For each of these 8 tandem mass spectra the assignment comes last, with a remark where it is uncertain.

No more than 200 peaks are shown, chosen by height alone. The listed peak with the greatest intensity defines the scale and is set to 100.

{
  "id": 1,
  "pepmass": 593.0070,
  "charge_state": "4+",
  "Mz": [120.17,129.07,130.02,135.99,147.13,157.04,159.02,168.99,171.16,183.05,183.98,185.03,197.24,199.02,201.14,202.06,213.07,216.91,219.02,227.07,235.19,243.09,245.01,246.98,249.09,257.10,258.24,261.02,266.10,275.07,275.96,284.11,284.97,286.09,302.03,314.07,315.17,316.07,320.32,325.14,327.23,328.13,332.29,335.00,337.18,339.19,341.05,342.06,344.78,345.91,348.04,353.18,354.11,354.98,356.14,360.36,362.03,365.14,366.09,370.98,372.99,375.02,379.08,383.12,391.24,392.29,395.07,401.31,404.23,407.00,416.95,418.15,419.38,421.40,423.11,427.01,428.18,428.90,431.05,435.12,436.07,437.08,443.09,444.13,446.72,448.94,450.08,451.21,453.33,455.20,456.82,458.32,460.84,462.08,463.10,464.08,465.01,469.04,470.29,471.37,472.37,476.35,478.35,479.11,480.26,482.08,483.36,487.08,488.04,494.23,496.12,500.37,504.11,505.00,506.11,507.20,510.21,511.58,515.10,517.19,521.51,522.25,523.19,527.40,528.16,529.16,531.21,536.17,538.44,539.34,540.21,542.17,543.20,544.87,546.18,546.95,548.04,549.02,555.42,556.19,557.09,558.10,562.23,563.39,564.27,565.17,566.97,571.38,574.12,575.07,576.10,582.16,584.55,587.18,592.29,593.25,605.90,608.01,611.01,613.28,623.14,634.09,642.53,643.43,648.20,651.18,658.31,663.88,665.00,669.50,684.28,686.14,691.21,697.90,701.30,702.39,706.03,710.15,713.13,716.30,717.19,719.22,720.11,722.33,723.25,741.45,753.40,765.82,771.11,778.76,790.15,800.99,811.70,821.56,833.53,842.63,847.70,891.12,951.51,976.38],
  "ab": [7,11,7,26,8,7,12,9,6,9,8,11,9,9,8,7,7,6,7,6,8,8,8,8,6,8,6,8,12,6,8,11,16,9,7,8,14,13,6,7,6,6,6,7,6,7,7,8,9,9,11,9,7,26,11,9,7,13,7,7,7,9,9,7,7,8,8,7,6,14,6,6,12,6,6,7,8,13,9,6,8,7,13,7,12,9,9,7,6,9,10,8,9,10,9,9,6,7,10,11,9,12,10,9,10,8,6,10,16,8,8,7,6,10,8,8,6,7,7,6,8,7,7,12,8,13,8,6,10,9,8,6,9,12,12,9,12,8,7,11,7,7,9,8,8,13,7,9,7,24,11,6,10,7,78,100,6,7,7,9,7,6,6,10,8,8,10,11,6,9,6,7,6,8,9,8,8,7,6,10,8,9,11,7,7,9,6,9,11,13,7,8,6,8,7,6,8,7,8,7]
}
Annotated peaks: none
Best hit: unknown

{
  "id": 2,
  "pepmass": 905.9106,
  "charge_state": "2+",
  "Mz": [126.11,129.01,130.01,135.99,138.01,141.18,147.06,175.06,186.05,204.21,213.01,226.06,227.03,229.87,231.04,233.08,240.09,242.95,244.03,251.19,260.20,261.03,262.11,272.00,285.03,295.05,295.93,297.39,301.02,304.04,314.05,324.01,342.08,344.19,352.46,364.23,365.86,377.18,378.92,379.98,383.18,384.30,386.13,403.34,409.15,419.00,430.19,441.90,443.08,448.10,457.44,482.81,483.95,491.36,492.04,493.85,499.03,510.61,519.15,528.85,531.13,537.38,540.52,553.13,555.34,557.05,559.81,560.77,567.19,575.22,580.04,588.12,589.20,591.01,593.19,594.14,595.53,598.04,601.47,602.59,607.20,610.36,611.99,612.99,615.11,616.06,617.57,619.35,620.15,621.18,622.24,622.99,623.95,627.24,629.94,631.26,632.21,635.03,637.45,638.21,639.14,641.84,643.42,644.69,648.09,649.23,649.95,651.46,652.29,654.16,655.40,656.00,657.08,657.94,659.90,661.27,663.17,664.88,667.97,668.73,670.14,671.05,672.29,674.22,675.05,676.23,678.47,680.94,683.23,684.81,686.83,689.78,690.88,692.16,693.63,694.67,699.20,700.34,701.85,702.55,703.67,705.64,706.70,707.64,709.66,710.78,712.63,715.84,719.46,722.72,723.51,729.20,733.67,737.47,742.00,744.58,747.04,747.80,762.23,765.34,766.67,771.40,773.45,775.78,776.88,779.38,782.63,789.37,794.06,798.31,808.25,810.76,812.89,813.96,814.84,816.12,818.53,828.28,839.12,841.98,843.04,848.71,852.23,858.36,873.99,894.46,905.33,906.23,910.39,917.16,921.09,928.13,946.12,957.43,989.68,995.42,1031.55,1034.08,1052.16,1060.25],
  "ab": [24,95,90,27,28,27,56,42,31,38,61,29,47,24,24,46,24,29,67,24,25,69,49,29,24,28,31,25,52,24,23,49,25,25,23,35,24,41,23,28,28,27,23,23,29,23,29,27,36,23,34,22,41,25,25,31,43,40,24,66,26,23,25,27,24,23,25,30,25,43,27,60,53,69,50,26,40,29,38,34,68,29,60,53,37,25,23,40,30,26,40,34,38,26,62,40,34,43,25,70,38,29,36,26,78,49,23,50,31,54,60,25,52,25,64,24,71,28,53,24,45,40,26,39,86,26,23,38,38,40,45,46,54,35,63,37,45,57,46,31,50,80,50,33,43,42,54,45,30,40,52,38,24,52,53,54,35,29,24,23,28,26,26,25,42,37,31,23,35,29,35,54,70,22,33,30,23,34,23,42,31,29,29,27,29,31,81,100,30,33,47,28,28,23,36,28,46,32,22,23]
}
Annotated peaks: none
Best hit: unassigned

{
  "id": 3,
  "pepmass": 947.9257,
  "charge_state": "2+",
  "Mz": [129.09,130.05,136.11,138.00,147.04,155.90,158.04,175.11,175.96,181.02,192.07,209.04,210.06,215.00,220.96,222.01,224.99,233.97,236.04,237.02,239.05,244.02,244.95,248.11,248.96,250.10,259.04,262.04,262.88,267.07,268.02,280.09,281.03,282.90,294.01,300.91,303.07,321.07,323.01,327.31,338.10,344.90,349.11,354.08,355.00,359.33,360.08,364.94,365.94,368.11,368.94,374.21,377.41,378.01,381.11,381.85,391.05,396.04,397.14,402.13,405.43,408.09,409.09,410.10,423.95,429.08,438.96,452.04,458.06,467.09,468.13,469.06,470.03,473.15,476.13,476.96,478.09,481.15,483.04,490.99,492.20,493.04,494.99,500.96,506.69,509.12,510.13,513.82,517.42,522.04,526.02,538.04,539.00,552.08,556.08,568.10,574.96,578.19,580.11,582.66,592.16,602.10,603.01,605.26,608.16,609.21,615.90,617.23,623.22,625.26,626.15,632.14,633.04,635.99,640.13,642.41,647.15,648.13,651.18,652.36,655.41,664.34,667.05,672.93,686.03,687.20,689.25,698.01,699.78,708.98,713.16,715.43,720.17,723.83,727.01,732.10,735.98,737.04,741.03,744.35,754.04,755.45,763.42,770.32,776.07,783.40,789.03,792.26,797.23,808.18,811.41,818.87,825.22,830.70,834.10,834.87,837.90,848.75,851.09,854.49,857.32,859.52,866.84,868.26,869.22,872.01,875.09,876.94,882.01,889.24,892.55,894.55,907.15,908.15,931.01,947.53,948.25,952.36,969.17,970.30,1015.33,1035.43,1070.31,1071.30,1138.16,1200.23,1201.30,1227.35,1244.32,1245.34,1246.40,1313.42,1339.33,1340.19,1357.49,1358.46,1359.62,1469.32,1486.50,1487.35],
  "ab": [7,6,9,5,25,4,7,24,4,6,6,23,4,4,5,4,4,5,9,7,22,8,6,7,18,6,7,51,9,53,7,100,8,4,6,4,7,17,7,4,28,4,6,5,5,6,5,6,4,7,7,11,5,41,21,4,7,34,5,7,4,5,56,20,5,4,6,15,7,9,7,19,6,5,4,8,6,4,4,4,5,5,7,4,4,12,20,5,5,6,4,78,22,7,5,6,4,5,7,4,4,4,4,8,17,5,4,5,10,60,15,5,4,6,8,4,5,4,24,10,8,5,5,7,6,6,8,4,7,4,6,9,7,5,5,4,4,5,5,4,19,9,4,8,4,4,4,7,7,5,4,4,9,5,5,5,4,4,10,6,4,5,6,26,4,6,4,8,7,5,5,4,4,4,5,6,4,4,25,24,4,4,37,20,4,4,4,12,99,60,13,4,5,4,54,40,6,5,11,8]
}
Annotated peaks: none
Best hit: none found

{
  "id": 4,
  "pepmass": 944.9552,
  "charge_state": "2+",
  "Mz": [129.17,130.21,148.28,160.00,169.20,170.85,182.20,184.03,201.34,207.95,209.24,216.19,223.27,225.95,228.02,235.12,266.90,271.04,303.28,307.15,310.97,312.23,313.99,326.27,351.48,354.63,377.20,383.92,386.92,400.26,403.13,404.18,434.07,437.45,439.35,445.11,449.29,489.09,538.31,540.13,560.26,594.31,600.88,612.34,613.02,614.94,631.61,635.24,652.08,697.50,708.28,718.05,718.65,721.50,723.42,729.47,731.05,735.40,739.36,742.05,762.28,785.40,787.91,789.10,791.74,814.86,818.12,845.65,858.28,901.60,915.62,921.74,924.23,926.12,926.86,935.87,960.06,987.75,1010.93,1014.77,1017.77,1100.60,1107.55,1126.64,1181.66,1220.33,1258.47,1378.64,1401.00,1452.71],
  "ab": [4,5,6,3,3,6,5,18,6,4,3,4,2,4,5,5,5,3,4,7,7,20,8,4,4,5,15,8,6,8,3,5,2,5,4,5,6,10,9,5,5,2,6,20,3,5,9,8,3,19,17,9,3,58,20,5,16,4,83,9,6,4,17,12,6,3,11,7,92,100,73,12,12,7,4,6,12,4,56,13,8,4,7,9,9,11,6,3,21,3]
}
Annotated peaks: none
Best hit: none found

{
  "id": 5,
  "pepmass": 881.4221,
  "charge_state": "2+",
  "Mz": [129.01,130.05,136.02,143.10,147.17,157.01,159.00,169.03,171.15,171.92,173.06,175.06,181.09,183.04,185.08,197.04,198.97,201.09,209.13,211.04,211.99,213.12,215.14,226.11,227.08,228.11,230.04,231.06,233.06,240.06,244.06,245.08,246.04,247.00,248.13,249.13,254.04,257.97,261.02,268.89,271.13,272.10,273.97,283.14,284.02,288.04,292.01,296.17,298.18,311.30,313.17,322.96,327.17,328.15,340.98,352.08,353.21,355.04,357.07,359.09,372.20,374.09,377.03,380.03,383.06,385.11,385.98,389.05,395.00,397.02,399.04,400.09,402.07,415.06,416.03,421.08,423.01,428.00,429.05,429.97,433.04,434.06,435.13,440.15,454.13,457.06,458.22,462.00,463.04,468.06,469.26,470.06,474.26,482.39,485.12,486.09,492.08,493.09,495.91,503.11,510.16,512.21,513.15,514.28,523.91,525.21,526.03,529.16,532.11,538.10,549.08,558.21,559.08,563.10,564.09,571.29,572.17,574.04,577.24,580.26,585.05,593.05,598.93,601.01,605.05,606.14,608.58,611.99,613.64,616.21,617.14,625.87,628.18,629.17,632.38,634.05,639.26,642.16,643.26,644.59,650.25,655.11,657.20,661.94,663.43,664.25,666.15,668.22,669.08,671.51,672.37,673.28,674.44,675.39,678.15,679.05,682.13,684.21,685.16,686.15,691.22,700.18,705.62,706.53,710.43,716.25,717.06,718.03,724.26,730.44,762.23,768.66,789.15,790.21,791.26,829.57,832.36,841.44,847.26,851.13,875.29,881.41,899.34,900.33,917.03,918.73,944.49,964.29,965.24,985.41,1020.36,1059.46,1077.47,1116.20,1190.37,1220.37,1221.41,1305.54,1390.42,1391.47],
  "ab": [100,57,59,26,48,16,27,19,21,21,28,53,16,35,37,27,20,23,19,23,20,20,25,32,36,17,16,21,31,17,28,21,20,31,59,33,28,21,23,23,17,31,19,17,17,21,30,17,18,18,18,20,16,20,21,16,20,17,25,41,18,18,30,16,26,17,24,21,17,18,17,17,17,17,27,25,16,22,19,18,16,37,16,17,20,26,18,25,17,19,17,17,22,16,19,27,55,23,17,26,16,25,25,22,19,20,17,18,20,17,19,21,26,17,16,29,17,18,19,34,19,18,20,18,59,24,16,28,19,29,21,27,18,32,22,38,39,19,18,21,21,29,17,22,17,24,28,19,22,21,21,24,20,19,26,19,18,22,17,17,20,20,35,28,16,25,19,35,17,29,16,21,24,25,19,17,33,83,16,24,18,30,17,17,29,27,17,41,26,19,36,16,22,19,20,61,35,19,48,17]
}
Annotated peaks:
- 129.01: y1-H2O
- 136.02: imm Y
- 147.17: y1
- 248.13: y2
- 273.97: b2-H2O
- 292.01: b2
- 377.03: y3
- 462.00: b4
- 492.08: y4
- 493.09: y4 iso1
- 605.05: y5
- 606.14: y5 iso1
- 629.17: b5
- 718.03: y6
- 724.26: b6-H2O
- 832.36: prec-H3PO4++
- 875.29: b8-H3PO4
- 1020.36: y9
- 1059.46: b10-H3PO4
Best hit: KYGIS[Phospho]LCQAILDETK - moderate or KY[Phospho]GISLCQAILDETK - very weak
The fragments leave the site open.
Source protein: Annexin A1 (Anxa1, P10107)

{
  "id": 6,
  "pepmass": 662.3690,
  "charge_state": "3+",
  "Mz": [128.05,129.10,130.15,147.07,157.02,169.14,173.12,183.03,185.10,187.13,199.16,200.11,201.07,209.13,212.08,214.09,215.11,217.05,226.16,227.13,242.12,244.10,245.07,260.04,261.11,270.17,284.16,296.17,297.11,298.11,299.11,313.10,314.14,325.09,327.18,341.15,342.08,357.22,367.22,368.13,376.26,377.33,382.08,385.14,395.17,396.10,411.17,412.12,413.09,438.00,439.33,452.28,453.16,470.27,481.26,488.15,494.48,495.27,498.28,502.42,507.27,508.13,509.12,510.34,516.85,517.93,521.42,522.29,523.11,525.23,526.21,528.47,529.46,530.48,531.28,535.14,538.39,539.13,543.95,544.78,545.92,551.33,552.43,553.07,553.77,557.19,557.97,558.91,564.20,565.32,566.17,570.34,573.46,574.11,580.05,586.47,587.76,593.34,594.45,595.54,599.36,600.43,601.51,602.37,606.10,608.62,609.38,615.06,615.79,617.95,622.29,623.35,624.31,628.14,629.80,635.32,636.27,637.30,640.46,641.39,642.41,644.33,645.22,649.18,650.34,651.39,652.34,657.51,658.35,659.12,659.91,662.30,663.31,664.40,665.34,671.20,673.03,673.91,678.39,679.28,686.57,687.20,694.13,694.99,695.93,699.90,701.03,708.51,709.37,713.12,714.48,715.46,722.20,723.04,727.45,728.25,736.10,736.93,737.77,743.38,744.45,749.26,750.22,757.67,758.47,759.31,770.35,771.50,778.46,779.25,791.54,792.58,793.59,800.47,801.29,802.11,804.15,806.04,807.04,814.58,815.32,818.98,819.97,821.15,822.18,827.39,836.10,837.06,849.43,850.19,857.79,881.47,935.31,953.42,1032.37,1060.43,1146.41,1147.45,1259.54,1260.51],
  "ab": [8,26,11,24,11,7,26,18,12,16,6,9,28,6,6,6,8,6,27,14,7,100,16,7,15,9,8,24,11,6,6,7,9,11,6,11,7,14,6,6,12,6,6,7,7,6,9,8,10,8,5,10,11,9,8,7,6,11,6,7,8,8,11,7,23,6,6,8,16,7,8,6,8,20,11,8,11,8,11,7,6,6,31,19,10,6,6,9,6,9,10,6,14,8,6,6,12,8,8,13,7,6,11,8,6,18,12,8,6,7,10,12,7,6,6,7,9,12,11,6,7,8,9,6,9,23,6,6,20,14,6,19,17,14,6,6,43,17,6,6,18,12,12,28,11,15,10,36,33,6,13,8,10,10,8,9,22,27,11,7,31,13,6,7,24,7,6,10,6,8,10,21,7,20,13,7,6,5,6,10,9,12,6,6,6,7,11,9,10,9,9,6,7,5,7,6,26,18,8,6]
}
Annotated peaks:
- 147.07: y1
- 244.10: b2
- 357.22: b3
- 470.27: b4
- 552.43: b10++
- 687.20: b12++
- 714.48: y12++
- 814.58: y14++
- 881.47: y7
Best hit: DQLLSHKLPARLVAS[Phospho]QK as its M+1 isotope - moderate or DQLLS[Phospho]HKLPARLVASQK as its M+1 isotope - very weak or DQLLSHKLPARLVAS[Phospho]Q[Deamidated]K - very weak
Source protein: E3 ubiquitin-protein ligase listerin (Ltn1, Q6A009)

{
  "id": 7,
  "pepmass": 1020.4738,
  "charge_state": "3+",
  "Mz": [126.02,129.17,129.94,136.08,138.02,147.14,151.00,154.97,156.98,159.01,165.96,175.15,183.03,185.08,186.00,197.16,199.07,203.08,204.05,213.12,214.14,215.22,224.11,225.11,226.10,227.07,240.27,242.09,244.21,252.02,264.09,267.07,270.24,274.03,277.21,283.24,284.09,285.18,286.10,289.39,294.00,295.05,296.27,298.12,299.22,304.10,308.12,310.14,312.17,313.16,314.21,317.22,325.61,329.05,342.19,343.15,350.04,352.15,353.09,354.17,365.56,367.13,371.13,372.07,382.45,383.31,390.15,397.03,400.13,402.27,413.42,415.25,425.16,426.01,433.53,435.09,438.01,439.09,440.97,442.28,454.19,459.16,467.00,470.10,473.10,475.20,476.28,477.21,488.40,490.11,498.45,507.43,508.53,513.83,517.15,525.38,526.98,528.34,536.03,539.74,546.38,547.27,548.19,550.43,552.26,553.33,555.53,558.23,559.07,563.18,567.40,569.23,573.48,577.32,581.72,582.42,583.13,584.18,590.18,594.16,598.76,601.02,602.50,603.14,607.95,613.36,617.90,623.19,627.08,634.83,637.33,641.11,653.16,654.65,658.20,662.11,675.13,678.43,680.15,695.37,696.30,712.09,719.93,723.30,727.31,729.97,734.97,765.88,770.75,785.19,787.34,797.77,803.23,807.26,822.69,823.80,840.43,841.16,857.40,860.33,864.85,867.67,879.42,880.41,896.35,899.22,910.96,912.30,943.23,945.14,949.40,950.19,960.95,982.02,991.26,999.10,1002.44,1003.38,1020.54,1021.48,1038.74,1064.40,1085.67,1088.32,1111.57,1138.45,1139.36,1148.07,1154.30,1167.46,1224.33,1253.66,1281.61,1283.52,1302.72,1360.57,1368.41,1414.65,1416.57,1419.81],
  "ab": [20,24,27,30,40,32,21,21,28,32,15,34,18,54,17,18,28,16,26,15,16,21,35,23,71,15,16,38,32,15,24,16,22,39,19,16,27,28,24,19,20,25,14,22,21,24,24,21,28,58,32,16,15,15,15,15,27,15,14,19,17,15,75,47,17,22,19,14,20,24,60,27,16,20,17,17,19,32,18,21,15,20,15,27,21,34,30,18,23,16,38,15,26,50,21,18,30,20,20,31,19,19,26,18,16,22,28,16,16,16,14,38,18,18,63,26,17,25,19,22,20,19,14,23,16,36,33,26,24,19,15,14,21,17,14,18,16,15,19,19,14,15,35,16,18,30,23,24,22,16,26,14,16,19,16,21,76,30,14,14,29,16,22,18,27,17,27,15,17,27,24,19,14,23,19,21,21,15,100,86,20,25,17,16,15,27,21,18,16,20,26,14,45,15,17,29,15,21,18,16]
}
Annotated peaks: none
Best hit: not identified

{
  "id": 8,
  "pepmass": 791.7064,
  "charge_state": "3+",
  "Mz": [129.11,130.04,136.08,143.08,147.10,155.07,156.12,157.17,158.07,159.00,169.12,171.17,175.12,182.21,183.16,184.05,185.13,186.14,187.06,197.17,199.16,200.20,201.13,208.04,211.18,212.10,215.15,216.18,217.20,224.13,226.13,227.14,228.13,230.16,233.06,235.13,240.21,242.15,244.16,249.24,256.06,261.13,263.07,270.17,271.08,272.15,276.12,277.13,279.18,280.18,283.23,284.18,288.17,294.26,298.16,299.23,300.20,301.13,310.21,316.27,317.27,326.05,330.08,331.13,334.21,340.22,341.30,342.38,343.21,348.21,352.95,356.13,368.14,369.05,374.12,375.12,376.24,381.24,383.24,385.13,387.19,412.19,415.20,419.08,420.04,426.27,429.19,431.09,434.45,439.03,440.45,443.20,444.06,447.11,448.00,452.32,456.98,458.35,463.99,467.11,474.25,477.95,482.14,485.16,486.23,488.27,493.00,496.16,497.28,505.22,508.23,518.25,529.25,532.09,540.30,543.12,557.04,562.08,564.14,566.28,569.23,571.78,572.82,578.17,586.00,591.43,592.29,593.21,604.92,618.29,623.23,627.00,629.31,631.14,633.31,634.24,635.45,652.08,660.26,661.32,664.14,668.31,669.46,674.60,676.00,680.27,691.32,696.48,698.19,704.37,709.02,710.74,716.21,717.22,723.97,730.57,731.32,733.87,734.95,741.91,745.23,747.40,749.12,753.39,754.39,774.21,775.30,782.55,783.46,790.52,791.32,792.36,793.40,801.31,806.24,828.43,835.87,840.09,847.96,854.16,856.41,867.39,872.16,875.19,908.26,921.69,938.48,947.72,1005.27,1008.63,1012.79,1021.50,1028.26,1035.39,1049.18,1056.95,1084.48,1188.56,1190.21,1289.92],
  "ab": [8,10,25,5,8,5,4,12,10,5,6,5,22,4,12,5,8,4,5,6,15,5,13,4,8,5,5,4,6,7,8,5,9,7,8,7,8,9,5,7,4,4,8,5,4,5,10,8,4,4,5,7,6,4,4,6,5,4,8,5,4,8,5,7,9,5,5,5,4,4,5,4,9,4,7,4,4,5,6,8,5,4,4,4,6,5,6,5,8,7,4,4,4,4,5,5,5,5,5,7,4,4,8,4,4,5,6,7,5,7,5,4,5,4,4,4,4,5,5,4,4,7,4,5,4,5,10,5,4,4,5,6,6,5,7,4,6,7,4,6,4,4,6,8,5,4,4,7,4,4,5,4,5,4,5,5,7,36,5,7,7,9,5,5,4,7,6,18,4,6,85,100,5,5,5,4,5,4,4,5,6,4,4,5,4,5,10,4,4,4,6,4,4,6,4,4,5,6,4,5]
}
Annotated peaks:
- 157.17: y1-H2O
- 175.12: y1
- 867.39: y9
- 938.48: y10 or b19-H3PO4++
Best hit: [Acetyl]-EAAGKS[Phospho]S[Phospho]GPTSLFAVTVAPPGAR - very weak or [Acetyl]-EAAGKS[Phospho]SGPT[Phospho]SLFAVTVAPPGAR - very weak or [Acetyl]-EAAGKSS[Phospho]GPTS[Phospho]LFAVTVAPPGAR - very weak or [Acetyl]-EAAGKS[Phospho]SGPTS[Phospho]LFAVTVAPPGAR - very weak
The fragments leave the site open.

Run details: The sample derives from Mus musculus. The peptides were measured on Orbitrap Fusion Lumos. Fragment tolerance: 0.5 m/z.